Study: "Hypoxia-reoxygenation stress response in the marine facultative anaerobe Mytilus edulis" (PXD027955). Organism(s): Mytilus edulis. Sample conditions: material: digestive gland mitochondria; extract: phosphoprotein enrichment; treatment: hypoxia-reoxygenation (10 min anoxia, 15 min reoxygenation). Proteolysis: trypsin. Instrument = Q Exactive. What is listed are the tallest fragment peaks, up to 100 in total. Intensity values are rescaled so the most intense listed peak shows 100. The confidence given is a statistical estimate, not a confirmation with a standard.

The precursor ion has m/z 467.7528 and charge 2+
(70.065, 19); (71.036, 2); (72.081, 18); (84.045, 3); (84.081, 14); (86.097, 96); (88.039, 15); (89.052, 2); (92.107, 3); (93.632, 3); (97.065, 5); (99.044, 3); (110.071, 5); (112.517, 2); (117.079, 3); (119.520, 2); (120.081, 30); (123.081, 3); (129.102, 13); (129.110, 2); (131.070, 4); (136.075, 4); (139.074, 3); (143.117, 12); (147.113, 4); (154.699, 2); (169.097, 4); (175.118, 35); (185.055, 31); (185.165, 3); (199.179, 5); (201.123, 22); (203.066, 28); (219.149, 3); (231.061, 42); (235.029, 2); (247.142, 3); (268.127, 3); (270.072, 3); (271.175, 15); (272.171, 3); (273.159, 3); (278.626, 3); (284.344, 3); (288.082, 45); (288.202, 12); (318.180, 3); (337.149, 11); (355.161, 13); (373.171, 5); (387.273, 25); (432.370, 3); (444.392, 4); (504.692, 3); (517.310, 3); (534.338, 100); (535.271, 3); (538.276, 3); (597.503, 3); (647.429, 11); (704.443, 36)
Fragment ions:
| m/z | ion |
|---|---|
| 175.118 | y1 |
| 288.202 | y2 |
| 387.273 | y3 |
| 534.338 | y4 |
| 647.429 | y5 |
| 704.443 | y6 |
| 231.061 | b2 |
| 288.082 | b3 |
| 271.175 | y2-NH3 |
| 517.310 | y4-NH3 |
| 270.072 | b3-H2O |
| 88.039 | a1 |
| 203.066 | a2 |
| 219.149 | int. FV-CO |
| 247.142 | int. FV |
| 318.180 | int. GLF |
| 72.081 | immonium V |
| 86.097 | immonium L/I |
| 120.081 | immonium F |
First choice: DDGLFVLR
Conf.: 99%
Mods: none | Molecular formula: C42H67N11O13 | Calculated mass: 933.4920 Da | Precursor error: -1.0 ppm | Species: Mytilus edulis | Order not fixed by the main ion series: none